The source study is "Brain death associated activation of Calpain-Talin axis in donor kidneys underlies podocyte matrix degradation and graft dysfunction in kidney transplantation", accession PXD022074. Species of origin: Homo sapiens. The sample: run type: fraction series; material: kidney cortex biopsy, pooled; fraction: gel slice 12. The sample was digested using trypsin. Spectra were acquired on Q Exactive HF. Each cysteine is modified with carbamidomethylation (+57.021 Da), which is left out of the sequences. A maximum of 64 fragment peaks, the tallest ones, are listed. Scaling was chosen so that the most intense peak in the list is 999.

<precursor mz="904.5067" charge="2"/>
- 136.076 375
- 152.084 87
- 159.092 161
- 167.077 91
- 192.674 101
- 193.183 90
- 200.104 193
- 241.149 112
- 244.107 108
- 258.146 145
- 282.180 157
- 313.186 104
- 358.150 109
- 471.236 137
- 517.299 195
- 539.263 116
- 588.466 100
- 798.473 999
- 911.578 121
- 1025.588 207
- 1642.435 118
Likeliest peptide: QAIGWNINIPALLQEK - fairly confident
Modified residues: none
Elemental formula: C83H134N22O23
Mass error: -0.2 ppm
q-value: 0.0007
Protein: WD repeat-containing protein 37 (WDR37, Q9Y2I8)
Protein positions: 479-494
Precursor neutral mass: 1806.999 Da
Order not shown by the fragments: Q1-A2, G4-I7, N8-I9, P10-L12, L13-K16
Assigned peaks: 159.092 [imm. W] | 200.104 [b(2)] | 244.107 [internal-GW] | 258.146 [y(2)-H2O] | 282.180 [internal-IPA] | 313.186 [b(3)] | 358.150 [internal-GWN] | 471.236 [internal-IGWN] | 517.299 [y(4)] | 539.263 [b(5)-NH3] | 798.473 [y(7)] | 1025.588 [y(9)]